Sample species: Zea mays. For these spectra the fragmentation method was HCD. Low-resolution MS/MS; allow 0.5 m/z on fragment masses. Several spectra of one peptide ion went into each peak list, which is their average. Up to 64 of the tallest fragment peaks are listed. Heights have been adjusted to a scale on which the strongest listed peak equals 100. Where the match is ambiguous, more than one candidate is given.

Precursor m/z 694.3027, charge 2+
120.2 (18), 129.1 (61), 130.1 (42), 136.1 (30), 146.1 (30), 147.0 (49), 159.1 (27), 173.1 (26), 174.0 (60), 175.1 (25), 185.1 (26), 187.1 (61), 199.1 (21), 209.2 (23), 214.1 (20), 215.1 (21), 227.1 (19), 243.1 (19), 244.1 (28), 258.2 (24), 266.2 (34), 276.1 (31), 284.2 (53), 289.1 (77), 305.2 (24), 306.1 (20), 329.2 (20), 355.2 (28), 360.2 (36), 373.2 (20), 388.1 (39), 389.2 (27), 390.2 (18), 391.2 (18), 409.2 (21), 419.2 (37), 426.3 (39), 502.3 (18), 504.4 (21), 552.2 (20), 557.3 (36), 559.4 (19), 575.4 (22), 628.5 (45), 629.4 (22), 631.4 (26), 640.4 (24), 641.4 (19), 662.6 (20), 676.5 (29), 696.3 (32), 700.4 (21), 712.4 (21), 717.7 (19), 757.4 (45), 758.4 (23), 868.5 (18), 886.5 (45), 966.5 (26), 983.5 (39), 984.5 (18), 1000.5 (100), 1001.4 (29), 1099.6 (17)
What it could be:
- [Acetyl]-MDVNEEAMAAHK [99%]
Modifications: acetylation on the N-terminus | Formula: C56H90N16O21S2 | Order not shown by the fragments: none
Ions assigned: y9 = 1000.5, b2 = 289.1, y1-18 = 129.1, b1 = 174.0, y2 = 284.2, y1 = 147.0, y7 = 757.4, y6 = 628.5, y8 = 886.5, b3 = 388.1, y4 = 426.3, y5 = 557.3, a3 = 360.2, y2-18 = 266.2, a1 = 146.1, y9 13C = 1001.4, y3 = 355.2, b5 = 631.4, y7 13C = 758.4, y6 13C = 629.4, y4-17 = 409.2, y8-18 = 868.5, b4 = 502.3, y10 = 1099.6